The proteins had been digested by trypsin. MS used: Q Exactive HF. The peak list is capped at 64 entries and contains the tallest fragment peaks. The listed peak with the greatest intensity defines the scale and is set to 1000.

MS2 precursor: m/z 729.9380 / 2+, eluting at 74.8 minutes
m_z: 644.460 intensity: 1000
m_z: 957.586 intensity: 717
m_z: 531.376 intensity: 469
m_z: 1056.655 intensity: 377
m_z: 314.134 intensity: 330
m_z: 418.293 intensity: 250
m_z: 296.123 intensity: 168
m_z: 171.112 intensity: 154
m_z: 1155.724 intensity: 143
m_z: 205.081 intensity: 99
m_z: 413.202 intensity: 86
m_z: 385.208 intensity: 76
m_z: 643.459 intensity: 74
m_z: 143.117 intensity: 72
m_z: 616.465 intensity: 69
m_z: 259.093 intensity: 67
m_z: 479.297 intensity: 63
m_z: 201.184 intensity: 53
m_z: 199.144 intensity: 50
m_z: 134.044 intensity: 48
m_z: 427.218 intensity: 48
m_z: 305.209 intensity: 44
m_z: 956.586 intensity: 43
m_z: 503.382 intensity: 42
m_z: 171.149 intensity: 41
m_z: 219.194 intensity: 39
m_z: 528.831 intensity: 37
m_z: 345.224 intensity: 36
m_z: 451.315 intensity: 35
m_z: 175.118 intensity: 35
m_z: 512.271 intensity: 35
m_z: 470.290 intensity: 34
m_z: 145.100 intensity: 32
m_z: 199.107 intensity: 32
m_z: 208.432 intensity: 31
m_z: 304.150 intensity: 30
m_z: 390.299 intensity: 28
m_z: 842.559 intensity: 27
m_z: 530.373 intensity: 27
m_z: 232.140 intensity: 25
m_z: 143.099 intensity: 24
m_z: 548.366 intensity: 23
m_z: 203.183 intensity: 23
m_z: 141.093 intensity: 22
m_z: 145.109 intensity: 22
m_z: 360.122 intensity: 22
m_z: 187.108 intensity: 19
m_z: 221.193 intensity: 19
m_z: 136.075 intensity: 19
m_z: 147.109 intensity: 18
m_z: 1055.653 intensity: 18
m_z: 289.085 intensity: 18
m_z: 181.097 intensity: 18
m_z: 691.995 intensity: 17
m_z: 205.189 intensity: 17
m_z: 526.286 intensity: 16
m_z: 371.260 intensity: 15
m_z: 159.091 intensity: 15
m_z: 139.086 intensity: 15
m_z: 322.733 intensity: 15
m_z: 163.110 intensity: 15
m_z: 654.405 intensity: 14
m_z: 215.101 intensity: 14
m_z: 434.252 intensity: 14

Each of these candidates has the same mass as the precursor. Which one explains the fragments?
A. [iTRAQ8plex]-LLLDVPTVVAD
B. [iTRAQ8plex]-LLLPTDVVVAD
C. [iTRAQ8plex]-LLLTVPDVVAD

[iTRAQ8plex]-LLLPTDVVVAD, candidate B. b and y ions matched: 8 for A, 10 for B and 8 for C.

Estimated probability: 99%
Assigned peaks: 134.04 is y1; 143.12 is int. VA-CO; 171.11 is int. VA; 171.15 is int. VV-CO; 181.10 is int. PT-H2O; 187.11 is int. DV-CO; 199.11 is int. PT; 199.14 is int. VV; 205.08 is y2; 215.10 is int. DV; 296.12 is int. PTD-H2O; 304.15 is y3; 305.21 is intact tag; 314.13 is int. PTD; 385.21 is y4-H2O; 390.30 is a1; 413.20 is int. PTDV; 418.29 is b1; 427.22 is int. LPTD; 503.38 is a2; 512.27 is int. PTDVV; 531.38 is b2; 616.47 is a3; 644.46 is b3; 842.56 is b5; 957.59 is b6; 1056.66 is b7; 1155.72 is b8